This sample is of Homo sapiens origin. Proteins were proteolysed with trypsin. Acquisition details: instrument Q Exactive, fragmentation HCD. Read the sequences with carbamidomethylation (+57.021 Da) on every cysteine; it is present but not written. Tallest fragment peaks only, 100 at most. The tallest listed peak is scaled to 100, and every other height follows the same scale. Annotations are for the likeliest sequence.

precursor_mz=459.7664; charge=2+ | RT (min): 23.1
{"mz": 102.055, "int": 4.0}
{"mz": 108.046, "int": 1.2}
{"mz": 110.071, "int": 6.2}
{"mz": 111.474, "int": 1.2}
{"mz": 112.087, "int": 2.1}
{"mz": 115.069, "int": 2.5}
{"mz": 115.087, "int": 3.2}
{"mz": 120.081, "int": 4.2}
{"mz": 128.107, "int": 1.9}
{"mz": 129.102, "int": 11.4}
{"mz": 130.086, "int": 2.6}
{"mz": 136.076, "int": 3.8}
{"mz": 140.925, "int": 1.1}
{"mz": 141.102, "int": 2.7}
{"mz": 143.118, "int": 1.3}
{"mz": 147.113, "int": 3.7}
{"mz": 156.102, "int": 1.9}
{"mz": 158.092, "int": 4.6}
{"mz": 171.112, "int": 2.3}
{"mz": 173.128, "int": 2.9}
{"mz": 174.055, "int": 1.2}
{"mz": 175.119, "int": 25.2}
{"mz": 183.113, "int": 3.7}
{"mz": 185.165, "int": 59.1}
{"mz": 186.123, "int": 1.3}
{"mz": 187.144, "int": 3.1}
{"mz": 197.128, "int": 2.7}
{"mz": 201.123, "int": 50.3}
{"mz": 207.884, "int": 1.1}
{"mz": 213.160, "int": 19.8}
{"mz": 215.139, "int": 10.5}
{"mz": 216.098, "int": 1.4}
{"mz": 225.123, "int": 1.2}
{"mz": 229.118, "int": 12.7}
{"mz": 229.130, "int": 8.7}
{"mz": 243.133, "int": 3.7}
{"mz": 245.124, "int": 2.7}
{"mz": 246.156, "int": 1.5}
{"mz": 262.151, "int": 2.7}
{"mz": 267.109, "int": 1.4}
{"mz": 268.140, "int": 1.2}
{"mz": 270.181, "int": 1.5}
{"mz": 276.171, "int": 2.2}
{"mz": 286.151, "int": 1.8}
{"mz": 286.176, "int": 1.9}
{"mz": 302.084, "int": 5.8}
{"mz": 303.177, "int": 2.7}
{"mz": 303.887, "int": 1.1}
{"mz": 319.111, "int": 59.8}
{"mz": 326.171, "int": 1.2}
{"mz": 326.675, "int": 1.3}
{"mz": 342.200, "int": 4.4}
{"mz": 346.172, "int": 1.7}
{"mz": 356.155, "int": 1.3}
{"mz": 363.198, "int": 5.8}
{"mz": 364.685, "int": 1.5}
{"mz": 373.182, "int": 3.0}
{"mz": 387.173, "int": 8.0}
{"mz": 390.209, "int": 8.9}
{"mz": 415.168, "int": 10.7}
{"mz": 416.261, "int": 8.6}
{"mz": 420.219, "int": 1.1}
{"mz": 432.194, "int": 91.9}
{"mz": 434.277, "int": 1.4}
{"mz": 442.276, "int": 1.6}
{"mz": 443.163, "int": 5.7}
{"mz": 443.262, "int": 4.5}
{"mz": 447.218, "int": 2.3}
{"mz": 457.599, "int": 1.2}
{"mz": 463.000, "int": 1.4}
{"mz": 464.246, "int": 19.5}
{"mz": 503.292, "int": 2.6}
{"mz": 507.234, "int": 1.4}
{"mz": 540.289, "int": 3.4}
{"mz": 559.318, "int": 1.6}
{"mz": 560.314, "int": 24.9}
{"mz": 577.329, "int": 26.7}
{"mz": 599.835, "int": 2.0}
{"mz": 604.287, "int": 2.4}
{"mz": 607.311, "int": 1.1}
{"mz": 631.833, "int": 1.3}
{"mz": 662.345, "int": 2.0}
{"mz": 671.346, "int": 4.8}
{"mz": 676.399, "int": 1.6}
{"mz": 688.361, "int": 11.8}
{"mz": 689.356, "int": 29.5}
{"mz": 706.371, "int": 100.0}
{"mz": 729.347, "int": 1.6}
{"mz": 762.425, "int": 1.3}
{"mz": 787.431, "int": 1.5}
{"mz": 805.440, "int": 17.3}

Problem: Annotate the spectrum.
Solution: 175.12 = y1 | 262.15 = y2 | 363.20 = y3 | 464.25 = y4 | 577.33 = y5 | 706.37 = y6 | 805.44 = y7 | 213.16 = b2 | 342.20 = b3 | 158.09 = y1-NH3 | 245.12 = y2-NH3 | 346.17 = y3-NH3 | 447.22 = y4-NH3 | 559.32 = y5-H2O | 688.36 = y6-H2O | 787.43 = y7-H2O | 185.17 = a2 | 187.14 = internal LT-CO | 197.13 = internal LT-H2O | 215.14 = internal LT | 225.12 = internal EL-H2O | 243.13 = internal EL | 102.06 = imm. E | 112.09 = imm. R-NH3

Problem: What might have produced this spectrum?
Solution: LVELTTSR
Reliability: secure
Alternatives: n/a
Probable second peptide in the scan: DLEGLSQR/2 at m/z 459.24, with 229.12 = b2 | 303.18 = y2 | 390.21 = y3 | 503.29 = y4 | 560.31 = y5 | 689.36 = y6